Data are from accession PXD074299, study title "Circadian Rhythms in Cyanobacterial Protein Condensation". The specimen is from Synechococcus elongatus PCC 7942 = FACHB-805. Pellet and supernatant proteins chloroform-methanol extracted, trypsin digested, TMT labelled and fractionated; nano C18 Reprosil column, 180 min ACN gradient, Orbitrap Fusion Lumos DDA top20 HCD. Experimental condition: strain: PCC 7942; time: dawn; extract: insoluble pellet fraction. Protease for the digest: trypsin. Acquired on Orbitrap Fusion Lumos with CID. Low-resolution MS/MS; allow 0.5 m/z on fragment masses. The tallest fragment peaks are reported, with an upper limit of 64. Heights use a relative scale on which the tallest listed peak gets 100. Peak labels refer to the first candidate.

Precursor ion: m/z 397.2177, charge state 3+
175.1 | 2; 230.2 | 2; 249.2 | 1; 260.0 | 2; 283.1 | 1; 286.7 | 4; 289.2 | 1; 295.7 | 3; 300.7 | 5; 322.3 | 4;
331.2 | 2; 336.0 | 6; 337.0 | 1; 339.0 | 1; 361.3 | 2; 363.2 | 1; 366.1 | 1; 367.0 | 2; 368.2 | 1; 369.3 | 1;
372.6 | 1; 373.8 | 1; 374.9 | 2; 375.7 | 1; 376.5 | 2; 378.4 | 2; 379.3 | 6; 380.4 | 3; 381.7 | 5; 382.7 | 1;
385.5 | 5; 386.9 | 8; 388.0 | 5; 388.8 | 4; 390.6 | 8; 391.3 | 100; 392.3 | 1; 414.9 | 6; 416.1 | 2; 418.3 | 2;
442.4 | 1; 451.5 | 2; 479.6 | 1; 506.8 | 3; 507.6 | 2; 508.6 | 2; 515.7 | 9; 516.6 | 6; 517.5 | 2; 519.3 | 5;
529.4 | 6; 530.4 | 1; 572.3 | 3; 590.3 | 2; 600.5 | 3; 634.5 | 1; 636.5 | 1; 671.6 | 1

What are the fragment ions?
m/z 391.3: parent-H2O^3+
m/z 386.9: b6^2+
m/z 529.4: b3
m/z 519.3: y4
m/z 295.7: y5^2+
m/z 600.5: b4
m/z 175.1: y1
m/z 590.3: y5
m/z 418.3: y3
m/z 530.4: b3 isotope

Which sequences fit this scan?
[+229.1629]-GEIAATENR [0.99]

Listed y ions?
y1, y3, y4 and y5.

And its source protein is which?
ATP synthase subunit alpha (atpA, Q31RF1), residues 120 to 128; the same sequence is also encoded elsewhere (other genes: 1).